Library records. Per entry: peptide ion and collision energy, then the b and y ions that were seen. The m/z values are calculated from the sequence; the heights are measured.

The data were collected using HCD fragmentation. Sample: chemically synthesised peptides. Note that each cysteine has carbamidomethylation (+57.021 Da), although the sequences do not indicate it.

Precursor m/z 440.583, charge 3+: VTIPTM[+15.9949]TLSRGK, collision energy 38
147.1128	8	y1
201.1234	53	b2
204.1343	9	y2
360.2354	4	y3
404.7209	14	y7^2
447.2674	52	y4
455.2448	28	y8^2
503.7711	68	y9^2
560.3515	46	y5
661.3992	100	y6
808.4346	40	y7
909.4822	44	y8
1006.5350	24	y9

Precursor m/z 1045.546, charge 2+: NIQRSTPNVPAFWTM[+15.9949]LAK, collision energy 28
147.1128	11	y1
218.1499	27	y2
331.2340	5	y3
579.3171	21	y5
700.3737	31	b6
756.3913	10	b13^2
806.9152	9	b14^2
880.4329	12	b15^2
911.4694	6	b8
912.4648	9	y7
931.9827	7	y16^2
972.4935	22	b17^2
1010.5378	100	b9
1080.5547	92	y9
1178.6277	9	b11
1179.6230	6	y10
1325.6960	21	b12

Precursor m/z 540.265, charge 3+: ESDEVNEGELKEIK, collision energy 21
147.1128	3	y1
217.0819	4	b2
260.1969	6	y2
332.1089	1	b3
380.2342	1	y6^2
408.7449	6	y7^2
473.2662	9	y8^2
530.2877	100	y9^2
579.8219	73	y10^2
644.3432	20	y11^2
701.8566	21	y12^2
745.3727	6	y13^2
816.4825	1	y7

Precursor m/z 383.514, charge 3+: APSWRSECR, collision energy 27
169.0972	3	b2
175.1190	2	y1
256.1292	1	b3
335.1496	7	y2
354.1663	3	y5^2
447.2060	13	y6^2
464.1922	1	y3
490.7220	100	y7^2
539.2484	47	y8^2
551.2242	3	y4

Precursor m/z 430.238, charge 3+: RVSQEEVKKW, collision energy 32
172.1080	1	b3^2
205.0972	25	y1
231.1472	3	y3^2
236.1373	4	b4^2
256.1768	63	b2
280.6814	44	y4^2
300.6586	6	b5^2
333.1921	84	y2
343.2088	80	b3
345.2027	7	y5^2
365.1799	2	b6^2
409.7240	3	y6^2
414.7141	1	b7^2
461.2871	44	y3
471.2674	100	b4
473.7533	1	y7^2
478.7616	1	b8^2
517.2693	2	y8^2
542.8091	17	b9^2
560.3555	22	y4
566.8035	1	y9^2
600.3100	50	b5
689.3981	13	y5
729.3526	36	b6
818.4407	6	y6
828.4210	17	b7
956.5160	11	b8
1033.5312	1	y8

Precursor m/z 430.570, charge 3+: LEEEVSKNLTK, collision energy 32
147.1128	42	y1
243.1339	31	b2
248.1605	37	y2
302.1949	2	y5^2
345.7109	13	y6^2
361.2445	11	y3
372.1765	5	b3
395.2451	20	y7^2
459.7664	14	y8^2
475.2875	31	y4
501.2191	3	b4
524.2877	21	y9^2
572.2982	1	b10^2
588.8090	26	y10^2
600.2875	1	b5
603.3824	22	y5
687.3196	3	b6
690.4145	100	y6
789.4828	44	y7
918.5255	27	y8
929.4575	4	b8
1047.5681	2	y9

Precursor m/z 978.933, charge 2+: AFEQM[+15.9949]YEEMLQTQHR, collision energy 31
175.1190	23	y1
219.1128	24	b2
312.1779	40	y2
348.1554	42	b3
440.2365	21	y3
476.2140	13	b4
541.2841	72	y4
669.3427	72	y5
741.3292	14	y11^2
782.4268	70	y6
913.4672	96	y7
1042.5099	80	y8
1171.5525	85	y9
1334.6157	100	y10
1481.6511	18	y11